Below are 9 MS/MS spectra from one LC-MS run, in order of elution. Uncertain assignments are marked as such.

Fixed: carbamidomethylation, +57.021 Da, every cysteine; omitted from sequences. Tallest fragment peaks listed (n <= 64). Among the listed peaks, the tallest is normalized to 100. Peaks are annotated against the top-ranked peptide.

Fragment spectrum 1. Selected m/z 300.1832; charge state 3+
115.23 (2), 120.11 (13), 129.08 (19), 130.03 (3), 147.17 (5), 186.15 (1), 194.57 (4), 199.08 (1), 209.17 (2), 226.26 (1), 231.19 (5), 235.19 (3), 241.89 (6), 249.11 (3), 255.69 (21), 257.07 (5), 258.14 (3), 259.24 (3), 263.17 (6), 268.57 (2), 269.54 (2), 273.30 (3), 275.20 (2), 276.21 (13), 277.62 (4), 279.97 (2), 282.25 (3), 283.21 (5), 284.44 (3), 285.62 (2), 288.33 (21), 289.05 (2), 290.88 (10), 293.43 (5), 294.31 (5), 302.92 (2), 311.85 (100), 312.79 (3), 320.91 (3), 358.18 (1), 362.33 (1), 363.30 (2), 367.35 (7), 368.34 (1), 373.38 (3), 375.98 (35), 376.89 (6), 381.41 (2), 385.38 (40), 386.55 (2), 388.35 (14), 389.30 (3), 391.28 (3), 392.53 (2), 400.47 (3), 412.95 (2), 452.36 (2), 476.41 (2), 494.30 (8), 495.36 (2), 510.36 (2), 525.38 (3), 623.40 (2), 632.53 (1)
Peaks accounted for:
- 147.17: y1 +K
- 275.20: y2 +Q
- 388.35: y3 +L
- 525.38: y4 +H
- 263.17: y4 2+
- 311.85: y5 2+ +P
- 375.98: y6 2+ +K
- 276.21: b2 +FK
- 373.38: b3 +P
- 510.36: b4 +H
- 255.69: b4 2+
- 129.08: y1-H2O
- 120.11: imm F
- 389.30: y3 isotope
ID: FKPHLQK picked at isotope +1
Chance of being right: 80%

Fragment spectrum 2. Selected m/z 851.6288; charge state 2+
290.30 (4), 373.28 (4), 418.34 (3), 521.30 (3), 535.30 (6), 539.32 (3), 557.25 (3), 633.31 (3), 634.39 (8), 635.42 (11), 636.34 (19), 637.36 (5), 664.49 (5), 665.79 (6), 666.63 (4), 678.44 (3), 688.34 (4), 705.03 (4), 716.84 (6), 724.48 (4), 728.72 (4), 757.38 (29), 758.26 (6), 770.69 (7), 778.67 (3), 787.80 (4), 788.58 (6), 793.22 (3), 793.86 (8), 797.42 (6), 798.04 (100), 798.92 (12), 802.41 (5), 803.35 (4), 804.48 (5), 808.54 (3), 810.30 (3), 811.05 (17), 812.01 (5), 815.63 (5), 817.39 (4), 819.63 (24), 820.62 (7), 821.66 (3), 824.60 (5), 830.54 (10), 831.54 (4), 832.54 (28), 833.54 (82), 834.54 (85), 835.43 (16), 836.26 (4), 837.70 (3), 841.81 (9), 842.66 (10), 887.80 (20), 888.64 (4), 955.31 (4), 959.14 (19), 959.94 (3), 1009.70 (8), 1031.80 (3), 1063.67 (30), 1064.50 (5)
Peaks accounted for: -
ID: not identified

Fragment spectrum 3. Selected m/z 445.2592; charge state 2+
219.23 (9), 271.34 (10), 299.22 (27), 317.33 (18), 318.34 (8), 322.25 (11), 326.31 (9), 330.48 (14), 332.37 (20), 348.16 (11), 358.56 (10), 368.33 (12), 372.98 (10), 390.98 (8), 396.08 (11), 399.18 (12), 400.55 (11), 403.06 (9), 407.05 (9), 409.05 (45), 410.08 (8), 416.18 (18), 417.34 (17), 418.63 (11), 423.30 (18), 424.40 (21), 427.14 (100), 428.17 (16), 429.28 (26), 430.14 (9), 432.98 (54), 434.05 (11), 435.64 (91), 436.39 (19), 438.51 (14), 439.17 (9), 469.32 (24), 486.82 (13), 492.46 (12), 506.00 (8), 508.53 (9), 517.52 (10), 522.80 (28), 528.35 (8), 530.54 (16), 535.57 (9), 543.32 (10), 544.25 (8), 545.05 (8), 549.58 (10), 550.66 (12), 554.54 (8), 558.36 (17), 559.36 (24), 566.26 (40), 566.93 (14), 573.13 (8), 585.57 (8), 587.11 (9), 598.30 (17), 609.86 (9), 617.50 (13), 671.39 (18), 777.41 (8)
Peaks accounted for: -
ID: unassigned

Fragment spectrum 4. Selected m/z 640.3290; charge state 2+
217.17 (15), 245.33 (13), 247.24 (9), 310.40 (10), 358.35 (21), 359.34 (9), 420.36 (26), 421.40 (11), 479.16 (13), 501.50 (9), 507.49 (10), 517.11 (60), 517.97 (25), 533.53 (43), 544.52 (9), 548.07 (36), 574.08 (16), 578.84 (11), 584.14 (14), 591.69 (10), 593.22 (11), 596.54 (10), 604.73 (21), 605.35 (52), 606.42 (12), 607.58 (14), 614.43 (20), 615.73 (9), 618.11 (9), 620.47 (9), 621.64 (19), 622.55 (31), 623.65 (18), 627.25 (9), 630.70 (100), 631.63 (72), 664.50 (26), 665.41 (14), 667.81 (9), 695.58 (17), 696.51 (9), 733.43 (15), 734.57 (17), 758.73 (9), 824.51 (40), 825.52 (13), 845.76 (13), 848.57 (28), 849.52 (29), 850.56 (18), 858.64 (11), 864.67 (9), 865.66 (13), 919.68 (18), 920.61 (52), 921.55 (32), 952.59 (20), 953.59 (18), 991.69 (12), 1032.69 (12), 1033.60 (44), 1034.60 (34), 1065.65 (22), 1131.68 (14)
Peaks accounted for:
- 420.36: y4
- 695.58: y6 +FQ
- 824.51: y7 +E
- 952.59: y8 +Q
- 1065.65: y9 +L
- 533.53: y9 2+
- 584.14: y10 2+ +T
- 310.40: b3-H2O
- 696.51: y6 isotope
- 825.52: y7 isotope
ID: LTLQEFQEGSK
Chance of being right: 85%
Theoretical neutral mass: 1278.6456 Da
Error: -1.7 ppm
Explained intensity: 16%

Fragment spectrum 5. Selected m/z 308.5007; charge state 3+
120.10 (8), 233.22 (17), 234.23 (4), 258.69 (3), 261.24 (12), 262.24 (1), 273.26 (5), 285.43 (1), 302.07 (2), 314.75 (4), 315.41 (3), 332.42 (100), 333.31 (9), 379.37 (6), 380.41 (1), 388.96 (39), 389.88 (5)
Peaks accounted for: -
ID: no reliable match

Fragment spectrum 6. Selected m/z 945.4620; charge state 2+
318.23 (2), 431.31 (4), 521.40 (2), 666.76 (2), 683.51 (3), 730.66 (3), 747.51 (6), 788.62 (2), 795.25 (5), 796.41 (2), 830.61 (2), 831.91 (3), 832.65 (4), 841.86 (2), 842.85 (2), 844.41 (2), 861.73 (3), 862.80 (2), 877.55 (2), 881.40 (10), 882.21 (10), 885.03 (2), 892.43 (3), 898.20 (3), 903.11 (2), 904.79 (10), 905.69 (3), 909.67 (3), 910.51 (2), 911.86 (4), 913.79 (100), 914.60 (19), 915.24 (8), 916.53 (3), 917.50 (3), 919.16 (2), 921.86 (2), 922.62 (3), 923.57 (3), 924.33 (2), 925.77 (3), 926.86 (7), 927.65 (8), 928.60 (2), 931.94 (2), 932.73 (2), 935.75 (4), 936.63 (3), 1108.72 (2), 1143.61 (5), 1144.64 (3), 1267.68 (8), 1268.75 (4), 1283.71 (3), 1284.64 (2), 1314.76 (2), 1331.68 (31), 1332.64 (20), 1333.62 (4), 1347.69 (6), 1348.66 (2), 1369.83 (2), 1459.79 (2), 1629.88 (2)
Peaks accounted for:
- 521.40: y4
- 747.51: y6 +PE
- 1331.68: y11
- 1459.79: y12 +K
- 730.66: y12 2+
- 318.23: b2 +[Acetyl]-M[Oxidation]Q
- 431.31: b3 +L
- 916.53: b7
- 1143.61: b9 +IN
- 1369.83: b11 +PE
- 1629.88: b13 +M[Oxidation]L
- 1314.76: y11-NH3
- 1144.64: b9 isotope
- 1332.64: y11 isotope
ID: [Acetyl]-M[Oxidation]QLKPMEINPEM[Oxidation]LNK
Chance of being right: 99%
Theoretical neutral mass: 1888.9097 Da
Error: -0.1 ppm
Explained intensity: 24%

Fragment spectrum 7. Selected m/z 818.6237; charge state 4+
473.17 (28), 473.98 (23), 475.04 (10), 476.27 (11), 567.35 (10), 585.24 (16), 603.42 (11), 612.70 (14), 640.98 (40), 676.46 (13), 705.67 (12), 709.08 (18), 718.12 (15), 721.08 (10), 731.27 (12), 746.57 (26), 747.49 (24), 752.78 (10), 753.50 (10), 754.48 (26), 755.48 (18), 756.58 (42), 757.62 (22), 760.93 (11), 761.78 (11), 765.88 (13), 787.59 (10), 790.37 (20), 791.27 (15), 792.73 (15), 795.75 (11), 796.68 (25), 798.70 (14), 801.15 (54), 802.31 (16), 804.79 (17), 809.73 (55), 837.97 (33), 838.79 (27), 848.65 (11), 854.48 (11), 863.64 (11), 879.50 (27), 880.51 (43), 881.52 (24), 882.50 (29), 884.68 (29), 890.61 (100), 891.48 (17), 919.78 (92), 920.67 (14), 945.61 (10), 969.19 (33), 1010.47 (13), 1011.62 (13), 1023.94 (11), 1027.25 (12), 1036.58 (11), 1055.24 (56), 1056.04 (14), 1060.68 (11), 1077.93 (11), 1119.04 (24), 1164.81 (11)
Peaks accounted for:
- 945.61: y8
- 1060.68: y9 +D
- 640.98: y11 2+ +GY
- 756.58: y13 2+ +CA
- 837.97: y14 2+ +Y
- 919.78: y15 2+ +Y
- 969.19: y16 2+ +V
- 1055.24: y18 2+ +GD
- 1119.04: y19 2+ +Q
- 801.15: y20 3+ +Y
- 890.61: y23 3+ +PAT
- 718.12: b14 2+
- 585.24: b6-H2O
- 603.42: b6 or y5-NH3
ID: TTLEGTPATYQGDVYYCAGYDPPMKPYGR
Chance of being right: 99%
Theoretical neutral mass: 3270.4638 Da
Error: +0.6 ppm
Explained intensity: 38%

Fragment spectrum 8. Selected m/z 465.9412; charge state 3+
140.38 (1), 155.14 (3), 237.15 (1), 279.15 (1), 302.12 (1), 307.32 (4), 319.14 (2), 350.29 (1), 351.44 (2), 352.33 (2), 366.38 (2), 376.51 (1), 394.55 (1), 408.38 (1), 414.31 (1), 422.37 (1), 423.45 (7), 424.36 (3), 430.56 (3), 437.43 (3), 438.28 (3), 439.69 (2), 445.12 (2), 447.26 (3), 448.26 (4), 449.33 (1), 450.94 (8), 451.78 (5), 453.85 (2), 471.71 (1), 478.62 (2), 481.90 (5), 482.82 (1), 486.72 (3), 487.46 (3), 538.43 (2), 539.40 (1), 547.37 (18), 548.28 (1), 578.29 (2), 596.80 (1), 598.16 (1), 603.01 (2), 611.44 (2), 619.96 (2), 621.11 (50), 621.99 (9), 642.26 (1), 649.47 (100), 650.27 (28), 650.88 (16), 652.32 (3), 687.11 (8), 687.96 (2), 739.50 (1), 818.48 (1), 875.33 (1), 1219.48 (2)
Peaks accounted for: -
ID: not identified

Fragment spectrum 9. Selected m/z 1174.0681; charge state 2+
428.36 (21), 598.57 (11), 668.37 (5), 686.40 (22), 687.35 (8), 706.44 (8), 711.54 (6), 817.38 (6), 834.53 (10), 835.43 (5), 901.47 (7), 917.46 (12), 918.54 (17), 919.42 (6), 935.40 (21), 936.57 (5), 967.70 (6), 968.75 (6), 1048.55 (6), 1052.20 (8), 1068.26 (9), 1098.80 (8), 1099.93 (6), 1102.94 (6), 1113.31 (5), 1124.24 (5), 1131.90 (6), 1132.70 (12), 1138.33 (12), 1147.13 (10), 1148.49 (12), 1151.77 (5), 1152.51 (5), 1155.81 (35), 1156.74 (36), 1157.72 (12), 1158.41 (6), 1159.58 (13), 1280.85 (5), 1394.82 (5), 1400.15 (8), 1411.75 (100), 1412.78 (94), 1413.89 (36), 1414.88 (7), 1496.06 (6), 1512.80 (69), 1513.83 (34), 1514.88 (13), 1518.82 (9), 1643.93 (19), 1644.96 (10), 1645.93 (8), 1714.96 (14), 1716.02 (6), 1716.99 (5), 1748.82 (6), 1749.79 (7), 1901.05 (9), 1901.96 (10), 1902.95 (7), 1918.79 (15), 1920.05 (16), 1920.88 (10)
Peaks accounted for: -
ID: unidentified

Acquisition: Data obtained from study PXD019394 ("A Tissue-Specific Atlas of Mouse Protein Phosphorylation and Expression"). This sample is of Mus musculus origin. The sample: run type: fraction series; material: brain; extract: whole proteome, in-gel tryptic digest; fraction: 11. Proteolysis: trypsin. Instrument used: LTQ Orbitrap. Fragmentation used: CID. Fragment masses are of low resolution, good to about 0.5 m/z.